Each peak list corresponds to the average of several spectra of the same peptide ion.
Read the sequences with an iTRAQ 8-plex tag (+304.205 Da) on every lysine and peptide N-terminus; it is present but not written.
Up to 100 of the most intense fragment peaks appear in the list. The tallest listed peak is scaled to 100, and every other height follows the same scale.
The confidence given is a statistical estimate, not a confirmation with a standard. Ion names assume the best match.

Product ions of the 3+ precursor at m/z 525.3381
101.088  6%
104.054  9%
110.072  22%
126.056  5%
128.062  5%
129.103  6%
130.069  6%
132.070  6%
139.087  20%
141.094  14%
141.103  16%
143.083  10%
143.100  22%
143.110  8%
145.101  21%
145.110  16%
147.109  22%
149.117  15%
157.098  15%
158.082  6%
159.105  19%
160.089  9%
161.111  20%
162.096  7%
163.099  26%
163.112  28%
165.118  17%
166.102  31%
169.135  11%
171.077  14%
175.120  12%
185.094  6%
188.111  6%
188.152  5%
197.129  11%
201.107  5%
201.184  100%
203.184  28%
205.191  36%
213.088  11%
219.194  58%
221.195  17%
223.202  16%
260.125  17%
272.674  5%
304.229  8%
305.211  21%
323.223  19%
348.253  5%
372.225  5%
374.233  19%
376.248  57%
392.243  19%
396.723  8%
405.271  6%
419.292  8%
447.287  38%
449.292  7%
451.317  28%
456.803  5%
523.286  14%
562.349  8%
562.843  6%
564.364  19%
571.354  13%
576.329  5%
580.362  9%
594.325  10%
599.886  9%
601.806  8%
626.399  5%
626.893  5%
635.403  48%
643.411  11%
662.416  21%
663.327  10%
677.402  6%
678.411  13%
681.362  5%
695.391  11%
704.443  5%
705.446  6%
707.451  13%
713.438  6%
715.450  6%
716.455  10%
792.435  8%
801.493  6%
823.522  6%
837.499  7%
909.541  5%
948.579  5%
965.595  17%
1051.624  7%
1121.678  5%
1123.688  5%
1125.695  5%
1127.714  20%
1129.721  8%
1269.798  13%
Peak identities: {"y1 +K": 451.32, "y3 +PN": 662.42, "y7": 1127.71, "y7++": 564.36, "y8++ +A": 599.89, "b1 +A": 376.25, "b2 +A": 447.29, "b4 +PV": 643.41, "b6++ +IR": 456.80, "b8 +PN": 1123.69, "b8++": 562.35, "y4-NH3": 801.49, "a1": 348.25, "a2": 419.29, "intact tag": 305.21, "b8++ M+1": 562.84}
Top candidate: AAPVIRPNK
Certainty: 99%
Modified residues: only the fixed ones
Formula: C57[13C]14H124N20[15N]2O17
Backbone bonds with an ion: 5 of 8
Taxon: Escherichia coli
Order taken from the database: P3-V4, I5-R6, P7-N8

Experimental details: The biological material was derived from Escherichia coli. Fragmentation by HCD.